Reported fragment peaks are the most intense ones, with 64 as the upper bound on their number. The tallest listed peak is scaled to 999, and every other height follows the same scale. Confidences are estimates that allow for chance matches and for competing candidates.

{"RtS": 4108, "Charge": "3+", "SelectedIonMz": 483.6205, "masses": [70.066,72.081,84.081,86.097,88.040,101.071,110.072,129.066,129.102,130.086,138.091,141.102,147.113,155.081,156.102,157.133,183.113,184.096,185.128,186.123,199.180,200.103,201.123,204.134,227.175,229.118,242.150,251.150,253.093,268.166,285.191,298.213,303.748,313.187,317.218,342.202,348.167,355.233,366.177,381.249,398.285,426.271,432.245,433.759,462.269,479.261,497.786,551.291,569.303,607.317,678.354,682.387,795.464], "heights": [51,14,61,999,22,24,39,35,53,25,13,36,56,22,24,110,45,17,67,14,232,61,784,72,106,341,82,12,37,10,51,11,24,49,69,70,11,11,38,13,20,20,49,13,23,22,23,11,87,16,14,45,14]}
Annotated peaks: 84.081 K-17 immonium, 86.097 L/I immonium, 88.040 a1, 101.071 internal AG-28, 110.072 H immonium, 129.066 internal AG, 129.102 y1-18, 130.086 y1-17, 147.113 y1, 157.133 internal LA-28, 185.128 internal LA, 186.123 y2-18, 199.180 internal LL-28, 200.103 internal AGA, 201.123 a2, 204.134 y2, 227.175 internal LL, 229.118 b2, 242.150 internal LAG, 251.150 internal LH, 253.093 internal HD, 298.213 internal LLA, 313.187 internal LAGA, 317.218 y3, 342.202 b3, 355.233 internal LLAG, 366.177 internal LHD, 432.245 y4, 433.759 y8^2, 462.269 y9^2, 479.261 internal LLHD, 497.786 y10^2, 551.291 y5-18, 569.303 y5, 682.387 y6, 795.464 y7
Proposed peptide: DLLLAGALLHDLGK
Conf.: 99%
Other candidates: n/a
PTMs: none | Theoretical neutral mass: 1447.8399 Da | Mass error: -0.1 ppm | Cleavages seen: 12 of 13 | Precursor neutral mass: 1447.840 Da | Order not fixed by the main ion series: D1-L2

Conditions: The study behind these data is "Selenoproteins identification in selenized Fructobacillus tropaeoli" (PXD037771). Source species: Fructobacillus tropaeoli. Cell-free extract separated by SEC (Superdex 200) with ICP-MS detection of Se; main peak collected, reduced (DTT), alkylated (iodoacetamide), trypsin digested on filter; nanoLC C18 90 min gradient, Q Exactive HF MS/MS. Conditions of this sample: strain: CRL 2034; material: cell-free extract; medium: MRSf; time: 24 h growth; extract: size-exclusion chromatography selenium peak fraction, trypsin digest. Protein cleavage by trypsin. Instrument: Q Exactive HF, HCD.